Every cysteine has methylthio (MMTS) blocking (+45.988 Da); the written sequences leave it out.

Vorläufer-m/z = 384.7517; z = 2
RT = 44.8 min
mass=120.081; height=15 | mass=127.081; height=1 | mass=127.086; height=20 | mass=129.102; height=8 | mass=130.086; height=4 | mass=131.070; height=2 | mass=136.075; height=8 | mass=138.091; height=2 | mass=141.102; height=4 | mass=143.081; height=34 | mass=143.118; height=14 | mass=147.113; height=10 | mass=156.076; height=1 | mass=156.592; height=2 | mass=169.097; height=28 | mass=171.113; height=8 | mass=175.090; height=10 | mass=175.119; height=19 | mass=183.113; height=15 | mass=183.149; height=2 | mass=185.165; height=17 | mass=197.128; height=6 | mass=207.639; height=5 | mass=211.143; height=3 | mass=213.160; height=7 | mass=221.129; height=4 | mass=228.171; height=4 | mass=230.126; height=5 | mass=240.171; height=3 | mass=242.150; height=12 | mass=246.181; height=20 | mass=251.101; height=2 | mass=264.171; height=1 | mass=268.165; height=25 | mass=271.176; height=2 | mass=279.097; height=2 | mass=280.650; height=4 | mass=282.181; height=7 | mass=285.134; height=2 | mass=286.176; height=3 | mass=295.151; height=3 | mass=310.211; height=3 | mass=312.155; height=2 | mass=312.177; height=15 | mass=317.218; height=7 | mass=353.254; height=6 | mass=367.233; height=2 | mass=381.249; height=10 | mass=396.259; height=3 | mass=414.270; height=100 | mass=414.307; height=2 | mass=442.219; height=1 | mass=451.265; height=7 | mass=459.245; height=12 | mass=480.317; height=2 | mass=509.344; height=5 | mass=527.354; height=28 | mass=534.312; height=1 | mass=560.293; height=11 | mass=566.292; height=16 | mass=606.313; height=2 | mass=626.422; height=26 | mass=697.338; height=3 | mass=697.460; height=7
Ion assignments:
m/z 147.113: y1 +K
m/z 246.181: y2 +V
m/z 317.218: y3 +A
m/z 414.270: y4 +P
m/z 207.639: y4²⁺
m/z 527.354: y5 +L
m/z 626.422: y6 +V
m/z 697.460: y7 +A
m/z 143.081: b2 +AA
m/z 242.150: b3 +V
m/z 129.102: y1-H2O
m/z 130.086: y1-NH3
m/z 228.171: y2-H2O
m/z 396.259: y4-H2O
m/z 141.102: internal PA-CO
m/z 143.118: internal AV-CO
m/z 169.097: internal PA
m/z 171.113: internal AV
m/z 183.149: internal LP-CO
m/z 185.165: internal VL-CO
m/z 211.143: internal LP
m/z 213.160: internal VL
m/z 268.165: internal PAV
m/z 282.181: internal LPA
m/z 310.211: internal VLP
m/z 381.249: internal AVLP
Best hit: AAVLPAVK
Reliability: confident
PTMs: none
Molecular formula: C36H65N9O9
Monoisotopic mass: 767.4905 Da
Bonds covered: 7 of 7
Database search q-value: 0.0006
Organism: Marchantia polymorpha
Observed mass: 767.489 Da

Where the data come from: The sample derives from Marchantia polymorpha. Protein digestion was performed with trypsin. Fragmentation was carried out by HCD, with Orbitrap Exploris 480 as the instrument.